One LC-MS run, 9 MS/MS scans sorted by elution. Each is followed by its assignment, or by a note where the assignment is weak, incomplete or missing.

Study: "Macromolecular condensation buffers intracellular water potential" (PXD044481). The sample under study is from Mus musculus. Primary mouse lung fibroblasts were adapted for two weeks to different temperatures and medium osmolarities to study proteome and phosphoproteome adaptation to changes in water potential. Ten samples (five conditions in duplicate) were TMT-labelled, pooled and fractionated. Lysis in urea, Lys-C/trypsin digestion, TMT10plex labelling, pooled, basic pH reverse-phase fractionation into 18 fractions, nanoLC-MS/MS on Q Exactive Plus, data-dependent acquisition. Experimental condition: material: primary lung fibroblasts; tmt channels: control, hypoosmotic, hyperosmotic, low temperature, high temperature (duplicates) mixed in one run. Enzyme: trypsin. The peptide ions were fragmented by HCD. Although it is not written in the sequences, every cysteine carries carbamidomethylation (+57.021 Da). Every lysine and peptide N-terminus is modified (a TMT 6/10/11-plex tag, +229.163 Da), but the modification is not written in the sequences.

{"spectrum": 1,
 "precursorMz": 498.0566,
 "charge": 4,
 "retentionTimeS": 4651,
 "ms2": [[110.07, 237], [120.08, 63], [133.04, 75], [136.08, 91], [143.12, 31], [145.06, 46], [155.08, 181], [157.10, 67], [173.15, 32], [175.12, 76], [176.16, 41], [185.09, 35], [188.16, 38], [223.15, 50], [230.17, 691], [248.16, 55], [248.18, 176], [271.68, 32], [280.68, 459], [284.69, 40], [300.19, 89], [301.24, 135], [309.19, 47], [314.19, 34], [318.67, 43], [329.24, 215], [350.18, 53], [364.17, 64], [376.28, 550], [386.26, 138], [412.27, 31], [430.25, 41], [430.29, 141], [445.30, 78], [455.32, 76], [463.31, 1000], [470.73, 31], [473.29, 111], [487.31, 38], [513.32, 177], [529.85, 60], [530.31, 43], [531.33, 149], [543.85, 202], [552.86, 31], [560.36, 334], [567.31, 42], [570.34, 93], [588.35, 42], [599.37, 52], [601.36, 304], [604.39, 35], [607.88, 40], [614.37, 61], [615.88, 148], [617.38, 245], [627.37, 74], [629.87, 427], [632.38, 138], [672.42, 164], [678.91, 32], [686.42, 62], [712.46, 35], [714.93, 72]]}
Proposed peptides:
* VTTTPKN(deam)GLGPSK selected as M+1 | fairly high, 90%
Protein's organism: Mus musculus
Residues the ladder does not order: P5-K6
Fragment ions:
m/z 376.28: y1
m/z 463.31: y2
m/z 560.36: y3
m/z 280.68: y3^2
m/z 617.38: y4
m/z 309.19: y4^2
m/z 678.91: y9^2
m/z 329.24: b1
m/z 430.29: b2
m/z 531.33: b3
m/z 632.38: b4
m/z 543.85: b6^2
m/z 601.36: b7^2
m/z 629.87: b8^2
m/z 686.42: b9^2
m/z 714.93: b10^2
m/z 445.30: y2-H2O
m/z 223.15: y2-H2O^2
m/z 271.68: y3-H2O^2
m/z 599.37: y4-H2O
m/z 300.19: y4-H2O^2
m/z 712.46: y5-H2O
m/z 412.27: b2-H2O
m/z 513.32: b3-H2O
m/z 614.37: b4-H2O
m/z 301.24: a1
m/z 604.39: a4
m/z 155.08: int GP
m/z 157.10: int PS-CO
m/z 185.09: int PS
m/z 455.32: int PK
m/z 473.29: int KN(deam)
m/z 530.31: int KN(deam)G
m/z 570.34: int PKN(deam)
m/z 627.37: int PKN(deam)G
m/z 230.17: tag ion

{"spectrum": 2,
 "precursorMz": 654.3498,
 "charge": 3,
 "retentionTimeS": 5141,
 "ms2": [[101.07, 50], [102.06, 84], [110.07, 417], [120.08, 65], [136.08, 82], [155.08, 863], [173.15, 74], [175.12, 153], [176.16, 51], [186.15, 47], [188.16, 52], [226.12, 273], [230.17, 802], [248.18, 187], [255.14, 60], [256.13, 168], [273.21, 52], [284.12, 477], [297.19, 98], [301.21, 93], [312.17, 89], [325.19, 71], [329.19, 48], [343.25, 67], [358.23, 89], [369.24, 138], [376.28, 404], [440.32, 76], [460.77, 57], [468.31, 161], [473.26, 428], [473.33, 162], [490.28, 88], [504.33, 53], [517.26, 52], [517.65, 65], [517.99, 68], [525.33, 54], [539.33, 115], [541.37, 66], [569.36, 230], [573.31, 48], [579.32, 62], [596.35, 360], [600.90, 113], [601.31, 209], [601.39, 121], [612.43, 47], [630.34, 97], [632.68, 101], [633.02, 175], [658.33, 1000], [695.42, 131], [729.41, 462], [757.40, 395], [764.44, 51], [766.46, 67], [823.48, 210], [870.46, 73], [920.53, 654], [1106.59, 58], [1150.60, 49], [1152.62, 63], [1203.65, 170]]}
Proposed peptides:
* AGDQGVPGEPGAVGPLGPR selected as M+1 | fairly high, 90%
Protein's organism: Mus musculus
Residues the ladder does not order: G8-E9, P15-L16, G17-P18
Fragment ions:
m/z 175.12: y1
m/z 329.19: y3
m/z 539.33: y5
m/z 596.35: y6
m/z 695.42: y7
m/z 766.46: y8
m/z 823.48: y9
m/z 920.53: y10
m/z 460.77: y10^2
m/z 1106.59: y12
m/z 1203.65: y13
m/z 301.21: b1
m/z 358.23: b2
m/z 473.26: b3
m/z 601.31: b4
m/z 658.33: b5
m/z 757.40: b6
m/z 255.14: y2-NH3
m/z 312.17: y3-NH3
m/z 579.32: y6-NH3
m/z 273.21: a1
m/z 573.31: a4
m/z 630.34: a5
m/z 729.41: a6
m/z 226.12: int PGA
m/z 284.12: int PGE
m/z 325.19: int PGAV
m/z 101.07: imm Q
m/z 102.06: imm E
m/z 230.17: tag ion

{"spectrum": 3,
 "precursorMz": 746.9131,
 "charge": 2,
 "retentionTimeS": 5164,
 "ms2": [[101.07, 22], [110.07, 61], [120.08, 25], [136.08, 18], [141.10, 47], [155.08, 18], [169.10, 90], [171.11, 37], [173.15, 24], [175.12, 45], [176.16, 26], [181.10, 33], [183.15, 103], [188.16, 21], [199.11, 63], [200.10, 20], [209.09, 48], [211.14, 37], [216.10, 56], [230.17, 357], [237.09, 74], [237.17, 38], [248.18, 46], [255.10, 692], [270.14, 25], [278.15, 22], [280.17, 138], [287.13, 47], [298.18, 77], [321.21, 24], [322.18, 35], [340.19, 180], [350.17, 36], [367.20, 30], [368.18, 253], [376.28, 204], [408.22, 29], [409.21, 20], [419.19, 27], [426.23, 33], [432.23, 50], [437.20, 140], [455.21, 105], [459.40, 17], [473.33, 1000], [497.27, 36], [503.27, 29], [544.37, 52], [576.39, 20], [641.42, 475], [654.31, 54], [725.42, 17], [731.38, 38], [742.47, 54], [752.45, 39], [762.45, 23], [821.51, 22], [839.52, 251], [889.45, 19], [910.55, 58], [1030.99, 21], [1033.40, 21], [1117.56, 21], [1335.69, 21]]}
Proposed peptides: no reliable match

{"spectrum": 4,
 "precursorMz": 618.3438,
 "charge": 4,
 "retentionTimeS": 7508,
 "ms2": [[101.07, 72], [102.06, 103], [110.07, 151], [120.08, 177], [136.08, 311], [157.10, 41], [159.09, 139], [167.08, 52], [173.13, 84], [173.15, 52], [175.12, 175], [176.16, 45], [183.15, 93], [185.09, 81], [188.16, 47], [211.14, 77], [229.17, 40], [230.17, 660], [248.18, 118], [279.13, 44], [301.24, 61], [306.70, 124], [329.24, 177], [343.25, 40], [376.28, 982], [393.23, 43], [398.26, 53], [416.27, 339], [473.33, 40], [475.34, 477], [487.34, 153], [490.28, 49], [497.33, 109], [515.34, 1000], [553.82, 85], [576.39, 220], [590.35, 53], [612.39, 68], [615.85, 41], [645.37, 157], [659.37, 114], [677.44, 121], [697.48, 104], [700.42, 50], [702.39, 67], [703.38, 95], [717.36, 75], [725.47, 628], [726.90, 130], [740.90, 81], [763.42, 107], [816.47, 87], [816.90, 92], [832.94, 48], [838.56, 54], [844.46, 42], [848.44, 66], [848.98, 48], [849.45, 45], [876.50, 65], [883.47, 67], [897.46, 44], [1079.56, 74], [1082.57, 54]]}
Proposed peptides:
* VSVPLIAQGNSYPSETTVK + a sodium ion in place of a proton (+21.982 Da) (site open) | fairly high, 90%
Protein's organism: Mus musculus
Fragment ions:
m/z 376.28: y1
m/z 475.34: y2
m/z 576.39: y3
m/z 677.44: y4
m/z 717.36: y11^2
m/z 816.90: y13^2
m/z 329.24: b1
m/z 416.27: b2
m/z 515.34: b3
m/z 612.39: b4
m/z 725.47: b5
m/z 838.56: b6
m/z 398.26: b2-H2O
m/z 497.33: b3-H2O
m/z 301.24: a1
m/z 487.34: a3
m/z 697.48: a5
m/z 157.10: int PS-CO
m/z 167.08: int PS-H2O
m/z 183.15: int PL-CO
m/z 185.09: int PS
m/z 211.14: int PL
m/z 101.07: imm Q
m/z 136.08: imm Y
m/z 230.17: tag ion

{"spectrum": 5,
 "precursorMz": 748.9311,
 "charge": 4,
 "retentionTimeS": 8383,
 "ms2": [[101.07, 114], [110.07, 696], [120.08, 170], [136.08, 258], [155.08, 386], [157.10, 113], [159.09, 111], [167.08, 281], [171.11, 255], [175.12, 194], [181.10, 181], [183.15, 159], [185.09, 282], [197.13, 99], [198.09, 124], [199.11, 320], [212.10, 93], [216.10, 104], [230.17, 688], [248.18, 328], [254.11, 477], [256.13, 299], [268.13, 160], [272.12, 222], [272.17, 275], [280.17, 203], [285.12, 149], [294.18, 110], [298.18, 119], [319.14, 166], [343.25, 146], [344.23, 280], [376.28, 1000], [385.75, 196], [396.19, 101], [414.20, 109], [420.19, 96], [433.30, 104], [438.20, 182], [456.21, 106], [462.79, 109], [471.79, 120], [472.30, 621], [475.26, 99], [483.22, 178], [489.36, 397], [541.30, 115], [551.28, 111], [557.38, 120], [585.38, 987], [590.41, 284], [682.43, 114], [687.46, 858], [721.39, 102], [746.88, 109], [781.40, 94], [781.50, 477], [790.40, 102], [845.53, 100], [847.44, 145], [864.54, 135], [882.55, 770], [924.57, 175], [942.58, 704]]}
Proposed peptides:
* IEIPVTPTSQSVPSSPSIPGTPTLK selected as M+1 | high, 98%
Protein's organism: Mus musculus
Residues the ladder does not order: P7-I18, G20-T21
Fragment ions:
m/z 376.28: y1
m/z 489.36: y2
m/z 590.41: y3
m/z 687.46: y4
m/z 344.23: y4^2
m/z 845.53: y6
m/z 942.58: y7
m/z 471.79: y7^2
m/z 343.25: b1
m/z 472.30: b2
m/z 585.38: b3
m/z 682.43: b4
m/z 781.50: b5
m/z 882.55: b6
m/z 385.75: y5-H2O^2
m/z 924.57: y7-H2O
m/z 462.79: y7-H2O^2
m/z 864.54: b6-H2O
m/z 557.38: a3
m/z 155.08: int PG
m/z 157.10: int PS-CO
m/z 167.08: int PS-H2O
m/z 171.11: int TP-CO
m/z 181.10: int TP-H2O
m/z 185.09: int PS
m/z 197.13: int PV
m/z 198.09: int SQ-H2O
m/z 199.11: int TP
m/z 216.10: int SQ
m/z 254.11: int PSS-H2O
m/z 256.13: int PGT
m/z 272.12: int PSS
m/z 280.17: int PVT-H2O
m/z 298.18: int PVT
m/z 414.20: int PTSQ
m/z 456.21: int PSSPS
m/z 101.07: imm Q
m/z 230.17: tag ion

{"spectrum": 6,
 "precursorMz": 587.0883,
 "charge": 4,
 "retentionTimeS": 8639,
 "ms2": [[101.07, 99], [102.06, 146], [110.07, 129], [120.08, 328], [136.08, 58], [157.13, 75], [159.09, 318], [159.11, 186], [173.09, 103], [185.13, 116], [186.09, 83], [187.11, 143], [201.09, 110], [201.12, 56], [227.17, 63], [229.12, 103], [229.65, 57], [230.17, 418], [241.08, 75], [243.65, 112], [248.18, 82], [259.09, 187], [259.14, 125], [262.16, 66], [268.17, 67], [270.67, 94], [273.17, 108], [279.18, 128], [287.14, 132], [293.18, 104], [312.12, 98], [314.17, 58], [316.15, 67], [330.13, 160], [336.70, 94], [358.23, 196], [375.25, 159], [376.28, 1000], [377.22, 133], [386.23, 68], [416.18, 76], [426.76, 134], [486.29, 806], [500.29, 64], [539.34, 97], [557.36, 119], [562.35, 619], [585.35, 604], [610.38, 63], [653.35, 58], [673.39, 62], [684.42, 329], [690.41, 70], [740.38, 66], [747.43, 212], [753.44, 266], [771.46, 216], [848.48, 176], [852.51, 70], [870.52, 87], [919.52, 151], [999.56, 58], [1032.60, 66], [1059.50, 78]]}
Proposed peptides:
* QQVVSVEEALLATGQWK selected as M+1 | high, 99%
Protein's organism: Mus musculus
Residues the ladder does not order: E8-L10
Fragment ions:
m/z 376.28: y1
m/z 562.35: y2
m/z 690.41: y3
m/z 747.43: y4
m/z 848.48: y5
m/z 919.52: y6
m/z 1032.60: y7
m/z 673.39: y10^2
m/z 358.23: b1
m/z 486.29: b2
m/z 585.35: b3
m/z 684.42: b4
m/z 771.46: b5
m/z 870.52: b6
m/z 999.56: b7
m/z 273.17: y2-NH3^2
m/z 753.44: b5-H2O
m/z 852.51: b6-H2O
m/z 557.36: a3
m/z 157.13: int AL-CO
m/z 159.11: int VS-CO
m/z 173.09: int AT
m/z 185.13: int AL
m/z 186.09: int GQ
m/z 187.11: int VS
m/z 201.09: int EA
m/z 201.12: int VE-CO
m/z 227.17: int LL
m/z 229.12: int VE
m/z 241.08: int EE-H2O
m/z 259.09: int EE
m/z 312.12: int EEA-H2O
m/z 314.17: int EAL
m/z 316.15: int SVE
m/z 330.13: int EEA
m/z 101.07: imm Q
m/z 102.06: imm E
m/z 159.09: imm W
m/z 230.17: tag ion

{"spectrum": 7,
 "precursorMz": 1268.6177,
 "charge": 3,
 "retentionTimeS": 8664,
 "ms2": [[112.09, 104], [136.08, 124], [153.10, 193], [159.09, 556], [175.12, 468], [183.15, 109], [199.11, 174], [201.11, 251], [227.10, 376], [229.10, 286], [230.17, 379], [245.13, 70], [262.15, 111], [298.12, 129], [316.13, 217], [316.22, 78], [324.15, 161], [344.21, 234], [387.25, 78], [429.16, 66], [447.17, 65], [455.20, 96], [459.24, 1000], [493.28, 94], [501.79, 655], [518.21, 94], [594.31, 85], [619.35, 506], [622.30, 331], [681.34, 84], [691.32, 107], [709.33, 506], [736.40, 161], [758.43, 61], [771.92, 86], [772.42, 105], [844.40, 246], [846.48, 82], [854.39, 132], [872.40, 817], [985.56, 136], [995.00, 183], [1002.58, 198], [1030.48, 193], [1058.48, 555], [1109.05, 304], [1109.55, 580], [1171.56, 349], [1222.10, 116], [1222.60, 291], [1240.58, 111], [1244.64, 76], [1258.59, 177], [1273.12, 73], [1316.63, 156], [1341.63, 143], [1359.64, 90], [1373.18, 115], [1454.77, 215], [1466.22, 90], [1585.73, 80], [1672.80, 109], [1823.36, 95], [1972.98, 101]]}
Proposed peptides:
* NDYSYWLSTPEPMPMSMAPISGDNIRPFISR selected as M+2 | high, 99%
Protein's organism: Mus musculus
Residues the ladder does not order: P10-E11, P12-M13, P14-M17, P19-D23, N24-R26, P27-I29
Fragment ions:
m/z 175.12: y1
m/z 262.15: y2
m/z 619.35: y5
m/z 1002.58: y8
m/z 501.79: y8^2
m/z 736.40: y13^2
m/z 771.92: y14^2
m/z 995.00: y18^2
m/z 1109.05: y20^2
m/z 1222.10: y22^2
m/z 344.21: b1
m/z 459.24: b2
m/z 622.30: b3
m/z 709.33: b4
m/z 872.40: b5
m/z 1058.48: b6
m/z 1171.56: b7
m/z 1258.59: b8
m/z 1359.64: b9
m/z 1585.73: b11
m/z 245.13: y2-NH3
m/z 758.43: y6-NH3
m/z 985.56: y8-NH3
m/z 493.28: y8-NH3^2
m/z 1244.64: y11-NH3
m/z 1454.77: y13-NH3
m/z 691.32: b4-H2O
m/z 854.39: b5-H2O
m/z 1240.58: b8-H2O
m/z 1341.63: b9-H2O
m/z 316.22: a1
m/z 594.31: a3
m/z 681.34: a4
m/z 844.40: a5
m/z 1030.48: a6
m/z 199.11: int TP
m/z 201.11: int PM-CO
m/z 227.10: int PE
m/z 229.10: int PM
m/z 298.12: int PMS-H2O
m/z 316.13: int PMS
m/z 324.15: int PEP
m/z 447.17: int MPMS
m/z 455.20: int PEPM
m/z 518.21: int PMSMA
m/z 112.09: imm R-NH3
m/z 136.08: imm Y
m/z 159.09: imm W
m/z 230.17: tag ion
m/z 772.42: y14^2 isotope
m/z 1109.55: y20^2 isotope
m/z 1222.60: y22^2 isotope

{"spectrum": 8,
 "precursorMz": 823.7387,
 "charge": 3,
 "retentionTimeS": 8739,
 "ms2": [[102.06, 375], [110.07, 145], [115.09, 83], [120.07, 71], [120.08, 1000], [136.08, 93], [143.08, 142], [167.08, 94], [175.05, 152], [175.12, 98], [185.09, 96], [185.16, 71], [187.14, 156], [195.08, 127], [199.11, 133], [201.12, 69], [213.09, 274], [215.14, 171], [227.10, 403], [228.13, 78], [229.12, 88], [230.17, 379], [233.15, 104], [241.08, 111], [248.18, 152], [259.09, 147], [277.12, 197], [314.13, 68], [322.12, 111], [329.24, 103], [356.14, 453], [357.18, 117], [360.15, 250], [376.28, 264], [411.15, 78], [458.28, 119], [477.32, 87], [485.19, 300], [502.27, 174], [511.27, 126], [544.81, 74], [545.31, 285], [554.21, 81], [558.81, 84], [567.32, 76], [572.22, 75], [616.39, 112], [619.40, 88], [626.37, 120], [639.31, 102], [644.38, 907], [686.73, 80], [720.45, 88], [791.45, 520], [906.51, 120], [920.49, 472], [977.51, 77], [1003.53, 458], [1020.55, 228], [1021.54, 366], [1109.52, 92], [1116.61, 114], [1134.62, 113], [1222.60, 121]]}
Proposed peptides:
* VESVFETLVEDSPEEESTLT | high, 99%
Protein's organism: Mus musculus
Residues the ladder does not order: V9-T18
Fragment ions:
m/z 120.07: y1
m/z 233.15: y2
m/z 329.24: b1
m/z 458.28: b2
m/z 545.31: b3
m/z 644.38: b4
m/z 791.45: b5
m/z 920.49: b6
m/z 1021.54: b7
m/z 1134.62: b8
m/z 102.06: y1-H2O
m/z 215.14: y2-H2O
m/z 626.37: b4-H2O
m/z 1003.53: b7-H2O
m/z 1116.61: b8-H2O
m/z 616.39: a4
m/z 167.08: int SP-H2O
m/z 185.09: int SP
m/z 199.11: int PE-CO
m/z 201.12: int VE-CO
m/z 227.10: int PE
m/z 229.12: int VE
m/z 241.08: int EE-H2O
m/z 259.09: int EE
m/z 277.12: int FE
m/z 314.13: int SPE
m/z 356.14: int PEE
m/z 485.19: int PEEE
m/z 572.22: int PEEES
m/z 120.08: imm F
m/z 230.17: tag ion

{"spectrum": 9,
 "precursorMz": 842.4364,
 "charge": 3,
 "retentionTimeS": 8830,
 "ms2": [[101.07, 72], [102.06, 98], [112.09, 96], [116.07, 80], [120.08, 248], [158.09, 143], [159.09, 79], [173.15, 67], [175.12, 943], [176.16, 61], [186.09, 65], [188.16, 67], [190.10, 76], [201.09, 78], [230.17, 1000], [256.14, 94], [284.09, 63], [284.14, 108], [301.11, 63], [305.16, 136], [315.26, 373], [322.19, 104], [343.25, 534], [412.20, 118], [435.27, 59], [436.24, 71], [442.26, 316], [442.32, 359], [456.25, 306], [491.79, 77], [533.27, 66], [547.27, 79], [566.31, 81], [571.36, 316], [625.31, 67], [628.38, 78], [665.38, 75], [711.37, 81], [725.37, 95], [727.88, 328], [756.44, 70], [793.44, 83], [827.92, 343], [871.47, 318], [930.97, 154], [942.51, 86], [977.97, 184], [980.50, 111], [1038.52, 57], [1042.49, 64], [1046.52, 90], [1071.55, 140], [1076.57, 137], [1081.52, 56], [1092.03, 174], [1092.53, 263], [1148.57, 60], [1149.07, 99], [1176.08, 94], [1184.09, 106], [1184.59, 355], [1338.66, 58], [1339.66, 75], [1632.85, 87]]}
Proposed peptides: unknown